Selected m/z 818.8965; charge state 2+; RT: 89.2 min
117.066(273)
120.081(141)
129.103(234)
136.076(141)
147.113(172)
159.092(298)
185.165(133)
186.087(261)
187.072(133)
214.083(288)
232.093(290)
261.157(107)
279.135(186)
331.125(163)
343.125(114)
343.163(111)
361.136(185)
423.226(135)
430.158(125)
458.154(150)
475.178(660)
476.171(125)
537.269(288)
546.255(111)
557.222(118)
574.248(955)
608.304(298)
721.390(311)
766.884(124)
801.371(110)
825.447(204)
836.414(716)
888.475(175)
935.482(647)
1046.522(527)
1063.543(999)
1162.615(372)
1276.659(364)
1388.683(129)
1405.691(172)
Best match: [+57.0215]-SSENVQVDLANFEK (0.50)
Marked peaks:
117.07 → a1
120.08 → imm F
129.10 → y1-H2O
147.11 → y1
186.09 → int AN
214.08 → b2-H2O
232.09 → b2
331.13 → int SEN
343.13 → b3-H2O
343.16 → int ENV
361.14 → b3
423.23 → y3
458.15 → b4-NH3
475.18 → b4
537.27 → y4
546.26 → a5
557.22 → b5-NH3
574.25 → b5
608.30 → y5
721.39 → y6
801.37 → b7
836.41 → y7
935.48 → y8
1046.52 → y9-NH3
1063.54 → y9
1162.62 → y10
1276.66 → y11
1388.68 → y12-NH3
1405.69 → y12

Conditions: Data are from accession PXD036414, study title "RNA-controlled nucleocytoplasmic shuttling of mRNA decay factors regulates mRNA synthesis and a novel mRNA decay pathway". The sample material stems from Saccharomyces cerevisiae. Sample conditions: treatment: anti-FLAG pull-down (bait Xrn1-FLAG); extract: SDS-PAGE in-gel tryptic digest. Proteolysis: trypsin. Which instrument and fragmentation? Q Exactive and HCD.